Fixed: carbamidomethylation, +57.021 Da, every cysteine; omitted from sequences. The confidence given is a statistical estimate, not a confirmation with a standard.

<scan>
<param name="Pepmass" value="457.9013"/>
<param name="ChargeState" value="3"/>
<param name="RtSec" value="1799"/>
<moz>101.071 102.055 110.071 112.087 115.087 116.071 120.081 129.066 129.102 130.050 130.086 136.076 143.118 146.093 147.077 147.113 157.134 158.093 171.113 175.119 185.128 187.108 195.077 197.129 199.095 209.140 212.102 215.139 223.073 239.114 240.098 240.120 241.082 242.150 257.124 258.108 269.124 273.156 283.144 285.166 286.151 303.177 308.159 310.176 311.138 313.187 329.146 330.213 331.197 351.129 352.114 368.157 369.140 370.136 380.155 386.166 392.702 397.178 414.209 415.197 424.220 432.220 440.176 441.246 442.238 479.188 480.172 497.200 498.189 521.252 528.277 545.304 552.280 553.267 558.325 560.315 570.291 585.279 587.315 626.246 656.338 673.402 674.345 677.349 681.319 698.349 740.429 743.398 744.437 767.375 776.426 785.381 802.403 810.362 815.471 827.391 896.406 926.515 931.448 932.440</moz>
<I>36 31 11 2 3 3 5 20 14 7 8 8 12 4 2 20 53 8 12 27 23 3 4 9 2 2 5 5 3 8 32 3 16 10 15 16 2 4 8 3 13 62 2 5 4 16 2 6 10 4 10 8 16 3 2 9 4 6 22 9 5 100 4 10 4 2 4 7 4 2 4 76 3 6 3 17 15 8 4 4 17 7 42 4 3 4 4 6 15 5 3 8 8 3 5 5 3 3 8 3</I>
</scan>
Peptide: ALQQEQEIEQR - 99%
Modifications: none
Precursor mass error: +2.2 ppm
Observed mass: 1370.682 Da
Peak assignments:
101.071 immonium Q
102.055 immonium E
112.087 immonium R-NH3
157.134 a2
158.093 y1-NH3
175.119 y1
185.128 b2
240.098 internal QE-H2O
242.150 internal LQ
257.124 internal QQ
258.108 internal QE
273.156 y4^2+
285.166 y2-H2O
286.151 y2-NH3
303.177 y2
313.187 b3
368.157 internal QQE-H2O
386.166 internal QQE
392.702 y6-H2O^2+
414.209 y3-H2O
415.197 y3-NH3
424.220 b4-NH3
432.220 y3
441.246 b4
521.252 y8-H2O^2+
528.277 y4-NH3
545.304 y4
552.280 b5-H2O
553.267 b5-NH3
570.291 b5
585.279 y9-H2O^2+
656.338 y5-H2O
674.345 y5
681.319 b6-NH3
698.349 b6
785.381 y6-NH3
802.403 y6
810.362 b7-NH3
827.391 b7
931.448 y7

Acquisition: The specimen is from Homo sapiens. Recorded for this sample: strain: U2OS; treatment: hydroxyurea; time: 24 h; extract: His10-SUMO-2 conjugate purification (denaturing). Protease: trypsin. Fragmentation method: HCD.